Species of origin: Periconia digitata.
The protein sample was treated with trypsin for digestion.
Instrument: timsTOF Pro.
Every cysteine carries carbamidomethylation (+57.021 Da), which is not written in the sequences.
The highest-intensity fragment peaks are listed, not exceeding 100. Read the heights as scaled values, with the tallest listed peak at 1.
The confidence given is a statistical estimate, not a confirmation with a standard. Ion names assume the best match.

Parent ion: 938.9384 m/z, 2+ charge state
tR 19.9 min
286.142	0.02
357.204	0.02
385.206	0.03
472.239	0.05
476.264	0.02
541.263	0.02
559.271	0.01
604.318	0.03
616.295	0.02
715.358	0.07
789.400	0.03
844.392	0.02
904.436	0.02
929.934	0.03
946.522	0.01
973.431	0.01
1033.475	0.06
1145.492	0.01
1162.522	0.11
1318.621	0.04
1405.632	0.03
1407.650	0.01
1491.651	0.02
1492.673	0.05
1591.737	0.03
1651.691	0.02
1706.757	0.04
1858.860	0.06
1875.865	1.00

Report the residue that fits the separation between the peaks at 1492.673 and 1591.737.
Between the peaks lies a gap of 99.064, matching valine (V), for which the residue mass is 99.068.

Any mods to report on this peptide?
The answer is no.

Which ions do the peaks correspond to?
286.14 (b3); 385.21 (b4); 472.24 (b5); 476.26 (y4); 541.26 (b6-H2O); 559.27 (b6); 604.32 (y5); 616.30 (b7); 715.36 (b8); 789.40 (y7); 844.39 (b9); 904.44 (y8); 929.93 (prec-H2O++); 973.43 (b10); 1033.48 (y9); 1145.49 (b12); 1162.52 (y10); 1318.62 (y12); 1405.63 (y13); 1492.67 (y14); 1591.74 (y15); 1706.76 (y16)

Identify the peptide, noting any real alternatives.
* AVDVSSGVEEDGQQSLEK | 99%

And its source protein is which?
Multifunctional tryptophan biosynthesis protein (PDIGIT_LOCUS5754, A0A9W4UBP5), residues 734 to 751.

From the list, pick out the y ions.
y4, y5, y7, y8, y9, y10, y12, y13, y14, y15 and y16.